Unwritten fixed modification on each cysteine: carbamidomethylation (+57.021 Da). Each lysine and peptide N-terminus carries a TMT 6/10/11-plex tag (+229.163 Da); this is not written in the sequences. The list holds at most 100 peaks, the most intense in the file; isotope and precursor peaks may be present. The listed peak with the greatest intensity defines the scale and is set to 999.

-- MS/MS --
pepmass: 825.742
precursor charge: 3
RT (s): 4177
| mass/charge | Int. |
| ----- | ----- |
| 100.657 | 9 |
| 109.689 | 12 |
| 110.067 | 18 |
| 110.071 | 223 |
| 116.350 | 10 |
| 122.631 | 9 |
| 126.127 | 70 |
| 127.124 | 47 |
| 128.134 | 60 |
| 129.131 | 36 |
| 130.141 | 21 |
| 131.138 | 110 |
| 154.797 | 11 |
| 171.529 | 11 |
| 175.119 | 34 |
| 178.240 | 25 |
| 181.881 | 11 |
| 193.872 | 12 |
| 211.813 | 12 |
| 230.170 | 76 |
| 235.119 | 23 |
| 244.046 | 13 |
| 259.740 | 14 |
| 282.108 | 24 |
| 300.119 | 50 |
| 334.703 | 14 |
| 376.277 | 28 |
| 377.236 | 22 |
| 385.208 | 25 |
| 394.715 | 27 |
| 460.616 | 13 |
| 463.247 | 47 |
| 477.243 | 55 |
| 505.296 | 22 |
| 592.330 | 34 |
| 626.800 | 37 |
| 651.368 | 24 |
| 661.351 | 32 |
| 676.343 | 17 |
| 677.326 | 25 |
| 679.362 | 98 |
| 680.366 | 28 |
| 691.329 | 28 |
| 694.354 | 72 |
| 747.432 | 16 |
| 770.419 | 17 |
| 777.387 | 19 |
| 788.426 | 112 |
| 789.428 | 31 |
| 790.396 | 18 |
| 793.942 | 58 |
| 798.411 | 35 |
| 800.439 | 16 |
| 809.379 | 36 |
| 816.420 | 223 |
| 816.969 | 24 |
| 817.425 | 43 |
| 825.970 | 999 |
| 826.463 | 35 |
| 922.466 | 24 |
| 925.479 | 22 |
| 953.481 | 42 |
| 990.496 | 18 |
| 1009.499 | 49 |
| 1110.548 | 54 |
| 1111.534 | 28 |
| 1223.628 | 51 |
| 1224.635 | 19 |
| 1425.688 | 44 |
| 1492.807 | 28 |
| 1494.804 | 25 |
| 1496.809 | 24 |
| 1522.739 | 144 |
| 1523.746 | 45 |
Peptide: FQSSHHPSDITSLDQYVER
Confidence: 0.99
Alternative assignments: nothing close
Mods: only the fixed ones | Elemental formula: C105[13C]4H164N29[15N]O36 | Calculated mass: 2474.2029 Da | Intensity explained: 57% | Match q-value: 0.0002 | Source protein: Histidine kinase/HSP90-like ATPase domain-containing protein (HSP90B1, A0ABI7Y6C6) | Location: 512-530 | Protein's organism: Felis catus | Residues the ladder does not order: S8-D9, Q15-E18
Matched peaks:
175.119,y1 +R
694.354,y5
809.379,y6 +D
922.466,y7 +L
1009.499,y8 +S
1110.548,y9 +T
1223.628,y10 +I
1425.688,y12 +SD
1522.739,y13 +P
377.236,b1 +F
505.296,b2 +Q
592.330,b3 +S
679.362,b4 +S
816.420,b5 +H
953.481,b6 +H
477.243,b6++
626.800,b9++ +PSD
777.387,b12++ +ITS
676.343,y5-H2O
677.326,y5-NH3
661.351,b4-H2O
798.411,b5-H2O
651.368,a4
788.426,a5
925.479,a6
235.119,internal HP
282.108,internal PSD-H2O
300.119,internal PSD
110.071,imm(H)
230.170,intact tag
126.127,tag reporter
127.124,tag reporter
128.134,tag reporter
129.131,tag reporter
130.141,tag reporter
131.138,tag reporter
680.366,b4 isotope
789.428,a5 isotope
817.425,b5 isotope
1224.635,y10 isotope
1523.746,y13 isotope

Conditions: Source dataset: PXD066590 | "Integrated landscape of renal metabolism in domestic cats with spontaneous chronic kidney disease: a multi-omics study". The sample was obtained from Felis catus. Sample details: material: kidney medulla. The peptides come from proteins digested with trypsin. Source instrument: Orbitrap Fusion Lumos.